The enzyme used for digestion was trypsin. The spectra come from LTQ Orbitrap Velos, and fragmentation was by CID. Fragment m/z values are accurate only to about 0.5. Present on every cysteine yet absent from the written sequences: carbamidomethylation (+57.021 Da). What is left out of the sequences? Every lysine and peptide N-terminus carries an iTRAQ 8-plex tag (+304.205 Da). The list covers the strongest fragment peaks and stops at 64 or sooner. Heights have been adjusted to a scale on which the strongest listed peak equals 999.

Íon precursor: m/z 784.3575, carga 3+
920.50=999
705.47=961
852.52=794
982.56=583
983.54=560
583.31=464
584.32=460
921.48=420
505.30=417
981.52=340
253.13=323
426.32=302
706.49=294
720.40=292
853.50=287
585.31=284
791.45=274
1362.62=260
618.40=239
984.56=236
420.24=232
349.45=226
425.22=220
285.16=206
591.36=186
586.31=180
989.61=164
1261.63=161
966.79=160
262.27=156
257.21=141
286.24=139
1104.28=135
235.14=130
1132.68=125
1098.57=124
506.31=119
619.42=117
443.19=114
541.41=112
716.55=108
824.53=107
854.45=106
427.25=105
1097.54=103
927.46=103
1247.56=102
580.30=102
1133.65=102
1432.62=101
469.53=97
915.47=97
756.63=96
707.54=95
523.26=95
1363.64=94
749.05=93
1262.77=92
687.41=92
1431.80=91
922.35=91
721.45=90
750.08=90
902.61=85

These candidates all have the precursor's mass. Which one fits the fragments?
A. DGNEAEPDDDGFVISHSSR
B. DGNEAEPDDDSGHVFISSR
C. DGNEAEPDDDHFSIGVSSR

C - DGNEAEPDDDHFSIGVSSR.

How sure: 99%
Matched peaks: 253.13 [y5²⁺], 262.27 [y2], 420.24 [b1], 505.30 [y5], 506.31 [y5 13C], 591.36 [b3], 618.40 [y6], 619.42 [y6 13C], 687.41 [y7-H2O], 705.47 [y7], 706.49 [y7 13C], 716.55 [y13²⁺], 720.40 [b4], 721.45 [b4 13C], 791.45 [b5], 852.52 [y8], 853.50 [y8 13C], 920.50 [b6], 921.48 [b6 13C], 966.79 [y18²⁺], 989.61 [y9], 1132.68 [b8], 1133.65 [b8 13C], 1247.56 [b9], 1362.62 [b10], 1363.64 [b10 13C], 1431.80 [y13], 1432.62 [y13 13C]